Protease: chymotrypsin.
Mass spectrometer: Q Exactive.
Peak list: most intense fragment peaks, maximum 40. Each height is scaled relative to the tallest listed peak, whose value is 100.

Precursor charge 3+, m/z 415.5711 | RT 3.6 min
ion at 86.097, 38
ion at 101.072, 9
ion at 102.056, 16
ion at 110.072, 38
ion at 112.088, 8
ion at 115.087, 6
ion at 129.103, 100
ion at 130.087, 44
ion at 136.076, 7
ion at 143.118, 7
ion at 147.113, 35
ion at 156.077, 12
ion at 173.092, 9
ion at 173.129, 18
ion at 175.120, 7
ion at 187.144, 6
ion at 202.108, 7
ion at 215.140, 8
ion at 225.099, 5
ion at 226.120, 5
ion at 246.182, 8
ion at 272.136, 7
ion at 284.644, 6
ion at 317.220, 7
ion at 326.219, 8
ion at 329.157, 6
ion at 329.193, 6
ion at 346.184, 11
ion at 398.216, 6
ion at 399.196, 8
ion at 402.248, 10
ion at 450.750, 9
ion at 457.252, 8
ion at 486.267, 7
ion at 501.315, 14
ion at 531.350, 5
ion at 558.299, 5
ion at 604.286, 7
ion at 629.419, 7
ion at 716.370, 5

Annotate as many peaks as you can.
| m/z | ion |
|---|---|
| 147.11 | y1 +K |
| 246.18 | y2 +V |
| 317.22 | y3 +A |
| 531.35 | y5 +TI |
| 272.14 | b2 +RD |
| 329.16 | b3 +G |
| 457.25 | b4 +K |
| 129.10 | y1-H2O |
| 130.09 | y1-NH3 |
| 156.08 | b3-H2O²⁺ |
| 284.64 | b5-H2O²⁺ |
| 399.20 | b7-H2O²⁺ |
| 86.10 | imm L/I |
| 101.07 | imm Q |
| 102.06 | imm E |
| 112.09 | imm R-NH3 |

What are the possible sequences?
RDGKEQTIAVK - firm, 99%

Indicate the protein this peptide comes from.
Putative periplasmic serine endoprotease DegP-like (htrA, A0A0K2GGK4), residues 370 to 380.

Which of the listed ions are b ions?
b2, b3 and b4.

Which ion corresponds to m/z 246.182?
That peak, m/z 246.182, is y2: the last 2 residues (VK), charge 1+.